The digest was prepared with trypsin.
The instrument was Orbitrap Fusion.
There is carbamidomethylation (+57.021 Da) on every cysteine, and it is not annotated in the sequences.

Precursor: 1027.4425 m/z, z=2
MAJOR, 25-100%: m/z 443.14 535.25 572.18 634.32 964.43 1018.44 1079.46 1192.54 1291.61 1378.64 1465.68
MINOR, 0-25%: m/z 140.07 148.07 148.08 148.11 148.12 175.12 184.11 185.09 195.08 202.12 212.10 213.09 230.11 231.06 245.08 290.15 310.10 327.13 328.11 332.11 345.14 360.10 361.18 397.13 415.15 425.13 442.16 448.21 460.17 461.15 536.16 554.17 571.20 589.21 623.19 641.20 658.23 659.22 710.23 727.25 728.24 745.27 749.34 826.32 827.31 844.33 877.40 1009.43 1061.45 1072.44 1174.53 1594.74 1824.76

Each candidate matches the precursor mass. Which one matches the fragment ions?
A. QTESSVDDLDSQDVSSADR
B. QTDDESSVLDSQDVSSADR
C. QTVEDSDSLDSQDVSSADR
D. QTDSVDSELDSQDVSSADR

Choose B, QTDDESSVLDSQDVSSADR.

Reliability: firm
Ions assigned: 175.12 (y1) | 202.12 (a2) | 212.10 (b2-H2O) | 213.09 (b2-NH3) | 230.11 (b2) | 231.06 (internal-DD) | 245.08 (internal-DE) | 290.15 (y2) | 327.13 (b3-H2O) | 328.11 (b3-NH3) | 332.11 (internal-TDD) | 345.14 (b3) | 360.10 (internal-DDE) | 361.18 (y3) | 442.16 (b4-H2O) | 443.14 (b4-NH3) | 448.21 (y4) | 460.17 (b4) | 461.15 (internal-TDDE) | 535.25 (y5) | 571.20 (b5-H2O) | 572.18 (b5-NH3) | 589.21 (b5) | 634.32 (y6) | 658.23 (b6-H2O) | 659.22 (b6-NH3) | 745.27 (b7-H2O) | 749.34 (y7) | 844.33 (b8-H2O) | 877.40 (y8) | 964.43 (y9) | 1018.44 (prec-H2O^2) | 1061.45 (y10-H2O) | 1072.44 (b10-H2O) | 1079.46 (y10) | 1174.53 (y11-H2O) | 1192.54 (y11) | 1291.61 (y12) | 1378.64 (y13) | 1465.68 (y14) | 1824.76 (y17)